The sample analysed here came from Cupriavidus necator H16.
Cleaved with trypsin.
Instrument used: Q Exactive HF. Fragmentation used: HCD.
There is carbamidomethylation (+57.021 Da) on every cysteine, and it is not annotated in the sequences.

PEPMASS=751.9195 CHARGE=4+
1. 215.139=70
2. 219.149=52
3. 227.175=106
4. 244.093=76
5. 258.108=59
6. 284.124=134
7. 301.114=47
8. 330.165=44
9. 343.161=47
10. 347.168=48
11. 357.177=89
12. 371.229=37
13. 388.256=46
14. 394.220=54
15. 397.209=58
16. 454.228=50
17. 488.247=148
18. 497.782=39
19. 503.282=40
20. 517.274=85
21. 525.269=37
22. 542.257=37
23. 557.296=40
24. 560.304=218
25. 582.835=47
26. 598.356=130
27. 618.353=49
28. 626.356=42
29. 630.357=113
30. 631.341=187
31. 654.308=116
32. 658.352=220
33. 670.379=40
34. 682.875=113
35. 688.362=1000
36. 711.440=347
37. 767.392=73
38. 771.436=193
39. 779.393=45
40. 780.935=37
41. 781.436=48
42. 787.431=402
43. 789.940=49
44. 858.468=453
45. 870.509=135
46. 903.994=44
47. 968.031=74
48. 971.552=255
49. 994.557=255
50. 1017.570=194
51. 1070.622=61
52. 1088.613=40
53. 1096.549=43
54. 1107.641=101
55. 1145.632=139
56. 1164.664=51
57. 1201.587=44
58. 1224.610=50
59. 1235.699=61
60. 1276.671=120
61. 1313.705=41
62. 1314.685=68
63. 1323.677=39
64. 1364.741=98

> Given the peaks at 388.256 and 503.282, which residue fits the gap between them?
The step is 115.026; aspartate (D) has residue mass 115.027 and matches it.

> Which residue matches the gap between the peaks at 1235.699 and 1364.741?
Here the gap is 129.042, a match for glutamate (E) with its residue mass of 129.043.

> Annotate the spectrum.
- 215.139: IT internal
- 244.093: DQ internal
- 258.108: EQ internal
- 284.124: PAD internal
- 301.114: GDQ internal
- 330.165: TLD internal
- 343.161: DQV internal
- 357.177: VEQ internal
- 371.229: y3-NH3
- 388.256: y3
- 394.220: y8++
- 397.209: IPAD internal
- 454.228: PADIG internal
- 497.782: b9++
- 503.282: y4
- 525.269: PADIGA internal
- 560.304: y5
- 582.835: b11++
- 598.356: b5
- 618.353: b12++
- 631.341: y6
- 682.875: b13++
- 688.362: y7
- 711.440: b6
- 780.935: b15-H2O++
- 781.436: b15-H2O++ M+1
- 787.431: y8
- 789.940: b15++
- 858.468: y9
- 903.994: b17++
- 968.031: b18++
- 971.552: y10
- 994.557: b9
- 1070.622: y11
- 1107.641: b10
- 1164.664: b11
- 1235.699: b12
- 1313.705: y13
- 1364.741: b13

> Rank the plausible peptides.
LKVEQIPADIGAEITLDQVLAVGAGDQIK - 0.99

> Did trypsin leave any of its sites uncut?
The enzyme failed to cut after K2, giving a count of 1.